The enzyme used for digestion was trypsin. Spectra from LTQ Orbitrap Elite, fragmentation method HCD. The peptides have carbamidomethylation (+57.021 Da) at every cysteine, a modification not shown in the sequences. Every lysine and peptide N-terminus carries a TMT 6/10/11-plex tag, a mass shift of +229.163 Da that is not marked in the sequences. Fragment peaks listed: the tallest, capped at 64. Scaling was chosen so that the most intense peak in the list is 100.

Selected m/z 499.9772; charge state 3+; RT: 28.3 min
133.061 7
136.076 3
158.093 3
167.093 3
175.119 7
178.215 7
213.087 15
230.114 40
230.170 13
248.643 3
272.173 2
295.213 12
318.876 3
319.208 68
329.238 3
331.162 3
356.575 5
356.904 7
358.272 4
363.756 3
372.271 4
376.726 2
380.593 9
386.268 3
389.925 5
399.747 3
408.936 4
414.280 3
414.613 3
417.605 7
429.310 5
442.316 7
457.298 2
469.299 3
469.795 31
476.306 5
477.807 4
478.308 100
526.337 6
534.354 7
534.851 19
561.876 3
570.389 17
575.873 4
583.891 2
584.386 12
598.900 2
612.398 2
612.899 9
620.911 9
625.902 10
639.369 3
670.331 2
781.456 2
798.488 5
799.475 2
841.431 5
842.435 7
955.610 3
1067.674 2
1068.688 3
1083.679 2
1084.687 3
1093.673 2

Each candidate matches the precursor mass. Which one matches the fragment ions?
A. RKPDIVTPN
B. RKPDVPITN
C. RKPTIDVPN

Candidate A.

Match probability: 0.99
Ions assigned: y1 = 133.061 | y2-NH3 = 213.087 | y2 = 230.114 | tag ion = 230.170 | y3 = 331.162 | b2-NH3 2+ = 363.756 | b2 2+ = 372.271 | b1 = 386.268 | b4-H2O 2+ = 469.299 | b4-NH3 2+ = 469.795 | b4 2+ = 478.308 | b5-NH3 2+ = 526.337 | b5 2+ = 534.851 | b6-NH3 2+ = 575.873 | b6 2+ = 584.386 | b7-H2O 2+ = 625.902 | b4 = 955.610 | b5 = 1068.688